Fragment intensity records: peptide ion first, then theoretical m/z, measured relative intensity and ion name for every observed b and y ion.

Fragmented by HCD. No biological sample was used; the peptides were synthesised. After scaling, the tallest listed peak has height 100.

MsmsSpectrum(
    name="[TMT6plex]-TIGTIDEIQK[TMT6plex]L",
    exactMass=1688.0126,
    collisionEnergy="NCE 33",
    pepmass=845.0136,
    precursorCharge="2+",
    ms2=[(331.22, 100.0, "b1"), (444.30, 69.0, "b2"), (489.36, 46.0, "y2"), (501.32, 28.0, "b3"), (602.37, 38.0, "b4"), (617.42, 49.0, "y3"), (679.91, 2.0, "y10(2+)"), (715.46, 29.0, "b5"), (730.50, 32.0, "y4"), (779.47, 88.0, "b10(2+)"), (830.48, 90.0, "b6"), (859.55, 78.0, "y5"), (959.52, 33.0, "b7"), (974.57, 33.0, "y6"), (1072.61, 22.0, "b8"), (1087.66, 12.0, "y7"), (1188.70, 12.0, "y8"), (1200.67, 15.0, "b9"), (1245.73, 46.0, "y9"), (1358.81, 28.0, "y10")]
)

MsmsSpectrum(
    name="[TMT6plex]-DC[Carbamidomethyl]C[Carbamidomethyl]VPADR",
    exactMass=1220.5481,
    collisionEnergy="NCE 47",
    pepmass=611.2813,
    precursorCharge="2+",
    ms2=[(175.12, 100.0, "y1"), (290.15, 5.0, "y2"), (345.20, 22.0, "b1"), (361.18, 2.0, "y3"), (458.24, 28.0, "y4"), (505.23, 23.0, "b2"), (557.30, 5.0, "y5"), (665.26, 47.0, "b3"), (717.33, 4.0, "y6"), (764.33, 11.0, "b4"), (861.38, 1.0, "b5"), (877.37, 18.0, "y7"), (932.42, 1.0, "b6")]
)

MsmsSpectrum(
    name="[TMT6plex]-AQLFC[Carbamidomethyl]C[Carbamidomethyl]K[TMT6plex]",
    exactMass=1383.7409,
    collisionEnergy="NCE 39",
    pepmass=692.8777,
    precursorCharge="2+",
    ms2=[(301.21, 74.0, "b1"), (376.28, 65.0, "y1"), (429.27, 100.0, "b2"), (536.31, 37.0, "y2"), (542.35, 61.0, "b3"), (689.42, 40.0, "b4"), (696.34, 60.0, "y3"), (843.41, 58.0, "y4"), (849.45, 14.0, "b5"), (956.49, 34.0, "y5"), (1009.48, 11.0, "b6"), (1084.55, 29.0, "y6")]
)

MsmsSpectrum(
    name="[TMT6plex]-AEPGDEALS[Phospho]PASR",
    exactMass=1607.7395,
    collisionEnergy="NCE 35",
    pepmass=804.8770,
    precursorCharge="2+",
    ms2=[(175.12, 18.0, "y1"), (262.15, 7.0, "y2"), (301.21, 19.0, "b1"), (333.19, 2.0, "y3"), (430.25, 100.0, "b2"), (699.35, 27.0, "b5"), (828.39, 13.0, "b6"), (899.43, 14.0, "b7"), (1012.51, 5.0, "b8")]
)

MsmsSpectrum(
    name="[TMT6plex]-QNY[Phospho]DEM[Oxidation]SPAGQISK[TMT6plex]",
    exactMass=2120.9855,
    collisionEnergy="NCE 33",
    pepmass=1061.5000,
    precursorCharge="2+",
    ms2=[(358.23, 58.0, "b1"), (376.28, 75.0, "y1"), (463.31, 100.0, "y2"), (472.27, 16.0, "b2"), (576.39, 46.0, "y3"), (704.45, 14.0, "y4"), (715.30, 20.0, "b3"), (761.47, 43.0, "y5"), (830.33, 87.0, "b4"), (832.51, 13.0, "y6"), (929.56, 94.0, "y7"), (959.37, 31.0, "b5"), (1016.59, 38.0, "y8"), (1106.41, 14.0, "b6"), (1193.44, 13.0, "b7"), (1292.67, 15.0, "y10"), (1546.61, 12.0, "b11")]
)

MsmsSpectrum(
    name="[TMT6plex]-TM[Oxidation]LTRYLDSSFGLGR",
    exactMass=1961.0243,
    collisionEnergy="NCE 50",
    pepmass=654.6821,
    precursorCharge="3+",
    ms2=[(175.12, 88.0, "y1"), (232.14, 19.0, "y2"), (331.22, 47.0, "b1"), (345.22, 7.0, "y3"), (402.25, 26.0, "y4"), (478.25, 12.0, "b2"), (549.31, 22.0, "y5"), (591.34, 10.0, "b3"), (620.33, 4.0, "b8(2+)"), (635.83, 9.0, "y11(2+)"), (636.35, 24.0, "y6"), (663.85, 2.0, "b9(2+)"), (686.35, 2.0, "y12(2+)"), (723.38, 100.0, "y7"), (838.41, 35.0, "y8"), (951.49, 28.0, "y9"), (1114.55, 27.0, "y10"), (1371.70, 2.0, "y12")]
)

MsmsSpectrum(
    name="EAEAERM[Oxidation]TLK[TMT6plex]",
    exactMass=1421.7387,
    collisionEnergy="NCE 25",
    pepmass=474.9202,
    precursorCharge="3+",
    ms2=[(201.09, 18.0, "b2"), (245.18, 3.0, "y2(2+)"), (330.13, 4.0, "b3"), (376.28, 100.0, "y1"), (447.28, 29.0, "y5(2+)"), (489.36, 32.0, "y2"), (511.80, 46.0, "y6(2+)"), (547.32, 77.0, "y7(2+)"), (590.41, 10.0, "y3"), (611.84, 57.0, "y8(2+)"), (647.36, 11.0, "y9(2+)"), (737.44, 2.0, "y4")]
)

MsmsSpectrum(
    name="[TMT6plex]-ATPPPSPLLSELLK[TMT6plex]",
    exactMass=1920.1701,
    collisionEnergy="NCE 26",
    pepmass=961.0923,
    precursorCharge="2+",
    ms2=[(301.21, 13.6, "b1"), (376.28, 9.1, "y1"), (402.26, 63.6, "b2"), (711.94, 13.6, "y11(2+)"), (760.47, 100.0, "y12(2+)"), (780.45, 4.5, "b6"), (810.99, 13.6, "y13(2+)"), (1141.74, 4.5, "y8"), (1325.82, 4.5, "y10"), (1422.88, 9.1, "y11"), (1519.93, 45.5, "y12"), (1620.98, 4.5, "y13")]
)

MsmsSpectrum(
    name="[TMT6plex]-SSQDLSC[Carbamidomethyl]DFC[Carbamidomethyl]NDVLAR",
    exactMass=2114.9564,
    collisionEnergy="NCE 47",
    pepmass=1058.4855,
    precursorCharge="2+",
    ms2=[(175.12, 100.0, "y1"), (246.16, 17.0, "y2"), (317.20, 55.0, "b1"), (359.24, 14.0, "y3"), (404.23, 27.0, "b2"), (458.31, 59.0, "y4"), (532.29, 19.0, "b3"), (573.34, 6.0, "y5"), (647.32, 99.0, "b4"), (687.38, 3.0, "y6"), (760.40, 15.0, "b5"), (847.44, 11.0, "b6"), (994.48, 8.0, "y8"), (1007.47, 1.0, "b7"), (1122.49, 11.0, "b8")]
)

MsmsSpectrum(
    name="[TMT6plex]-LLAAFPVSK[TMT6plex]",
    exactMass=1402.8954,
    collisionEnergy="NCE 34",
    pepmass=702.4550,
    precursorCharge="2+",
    ms2=[(330.22, 2.0, "y4(2+)"), (343.25, 44.0, "b1"), (376.28, 16.0, "y1"), (456.34, 39.0, "b2"), (463.31, 20.0, "y2"), (527.38, 39.0, "b3"), (562.38, 4.0, "y3"), (598.41, 55.0, "b4"), (659.43, 100.0, "y4"), (745.48, 54.0, "b5"), (806.50, 30.0, "y5"), (842.53, 1.0, "b6"), (877.53, 23.0, "y6"), (941.60, 4.0, "b7"), (948.57, 23.0, "y7"), (1028.63, 2.0, "b8"), (1061.66, 18.0, "y8")]
)

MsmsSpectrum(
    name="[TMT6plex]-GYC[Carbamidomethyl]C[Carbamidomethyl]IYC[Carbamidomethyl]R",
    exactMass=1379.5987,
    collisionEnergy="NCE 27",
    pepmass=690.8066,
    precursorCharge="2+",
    ms2=[(175.12, 100.0, "y1"), (287.19, 26.3, "b1"), (335.15, 15.1, "y2"), (450.26, 31.3, "b2"), (498.21, 21.2, "y3"), (610.29, 21.2, "b3"), (611.30, 20.2, "y4"), (770.32, 66.7, "b4"), (771.33, 25.2, "y5"), (883.40, 98.0, "b5"), (931.36, 20.2, "y6"), (1046.46, 63.6, "b6"), (1094.42, 20.2, "y7"), (1206.49, 30.3, "b7")]
)

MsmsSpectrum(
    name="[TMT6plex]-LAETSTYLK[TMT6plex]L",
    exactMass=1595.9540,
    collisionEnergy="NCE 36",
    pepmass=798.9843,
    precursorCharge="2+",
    ms2=[(343.25, 100.0, "b1"), (414.29, 52.0, "b2"), (489.36, 54.0, "y2"), (543.33, 49.0, "b3"), (602.44, 20.0, "y3"), (644.38, 17.0, "b4"), (731.41, 19.0, "b5"), (733.44, 61.0, "b9(2+)"), (765.51, 20.0, "y4"), (832.46, 27.0, "b6"), (866.55, 17.0, "y5"), (953.59, 25.0, "y6"), (995.52, 25.0, "b7"), (1054.63, 27.0, "y7"), (1108.61, 28.0, "b8"), (1183.68, 18.0, "y8"), (1254.71, 29.0, "y9")]
)